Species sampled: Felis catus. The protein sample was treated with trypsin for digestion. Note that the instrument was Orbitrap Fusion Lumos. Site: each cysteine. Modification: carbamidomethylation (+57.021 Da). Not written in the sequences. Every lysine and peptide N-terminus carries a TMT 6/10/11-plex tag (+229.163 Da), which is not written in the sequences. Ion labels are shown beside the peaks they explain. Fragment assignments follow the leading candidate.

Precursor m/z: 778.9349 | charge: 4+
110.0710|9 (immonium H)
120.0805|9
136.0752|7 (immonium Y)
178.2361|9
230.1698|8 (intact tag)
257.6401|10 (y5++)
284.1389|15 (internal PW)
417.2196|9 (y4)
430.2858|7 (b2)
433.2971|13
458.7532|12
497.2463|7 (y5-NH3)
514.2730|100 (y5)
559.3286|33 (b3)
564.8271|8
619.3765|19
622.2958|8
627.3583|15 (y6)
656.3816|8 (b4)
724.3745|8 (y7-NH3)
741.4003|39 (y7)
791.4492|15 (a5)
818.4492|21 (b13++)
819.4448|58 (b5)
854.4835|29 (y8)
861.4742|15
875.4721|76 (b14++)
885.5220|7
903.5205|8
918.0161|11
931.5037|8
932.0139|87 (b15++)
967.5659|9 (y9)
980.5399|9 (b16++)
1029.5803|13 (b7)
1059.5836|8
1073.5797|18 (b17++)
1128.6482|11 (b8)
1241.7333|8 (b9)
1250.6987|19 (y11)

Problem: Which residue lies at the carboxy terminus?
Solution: Arginine (R).

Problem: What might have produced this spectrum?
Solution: TVEPYPLVIAGEHNIPWLLNLPGQGR
Posterior probability: 99%

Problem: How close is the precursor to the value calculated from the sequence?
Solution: Theory gives m/z 778.9341; the error is then +1.0 ppm.

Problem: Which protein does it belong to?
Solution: Gamma-glutamylaminecyclotransferase (GGACT, A0ABI7WN98), residues 138 to 163.

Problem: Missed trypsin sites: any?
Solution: It has none.